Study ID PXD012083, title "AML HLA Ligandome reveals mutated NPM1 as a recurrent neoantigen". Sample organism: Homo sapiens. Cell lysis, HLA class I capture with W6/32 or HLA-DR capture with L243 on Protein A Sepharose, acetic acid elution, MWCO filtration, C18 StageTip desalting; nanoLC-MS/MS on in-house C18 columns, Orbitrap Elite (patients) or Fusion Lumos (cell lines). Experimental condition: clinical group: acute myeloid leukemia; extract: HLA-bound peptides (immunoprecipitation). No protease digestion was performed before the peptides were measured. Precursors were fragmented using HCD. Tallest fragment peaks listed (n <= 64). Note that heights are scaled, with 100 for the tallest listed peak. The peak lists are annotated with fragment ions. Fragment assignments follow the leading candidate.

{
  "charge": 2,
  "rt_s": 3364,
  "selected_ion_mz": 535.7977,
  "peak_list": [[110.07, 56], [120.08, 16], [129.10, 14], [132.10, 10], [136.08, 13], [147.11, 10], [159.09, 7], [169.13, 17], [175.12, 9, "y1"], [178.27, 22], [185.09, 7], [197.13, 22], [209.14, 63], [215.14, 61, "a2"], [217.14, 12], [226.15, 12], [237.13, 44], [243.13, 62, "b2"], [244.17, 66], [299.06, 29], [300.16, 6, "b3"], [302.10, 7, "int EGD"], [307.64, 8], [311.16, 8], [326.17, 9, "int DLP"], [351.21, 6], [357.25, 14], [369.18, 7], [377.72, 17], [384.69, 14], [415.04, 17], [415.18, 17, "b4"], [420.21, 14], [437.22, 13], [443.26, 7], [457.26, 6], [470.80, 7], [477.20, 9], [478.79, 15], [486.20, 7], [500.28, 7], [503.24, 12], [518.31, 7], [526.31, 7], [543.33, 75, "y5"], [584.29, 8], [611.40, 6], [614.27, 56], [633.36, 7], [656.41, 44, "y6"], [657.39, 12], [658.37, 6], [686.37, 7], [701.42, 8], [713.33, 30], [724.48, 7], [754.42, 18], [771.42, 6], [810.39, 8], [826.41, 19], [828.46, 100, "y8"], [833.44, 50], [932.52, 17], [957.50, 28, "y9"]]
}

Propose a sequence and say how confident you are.
LEGDLPISAR (confidence 99%)
Likely interfering peptide: HVAEFELPK, charge 2, m/z 535.29; its peaks: y1 147.11, b2 237.13, y2 244.17, y3 357.25, b4 437.22, b5 584.29, y5 633.36, b6 713.33, b7 826.41, y7 833.44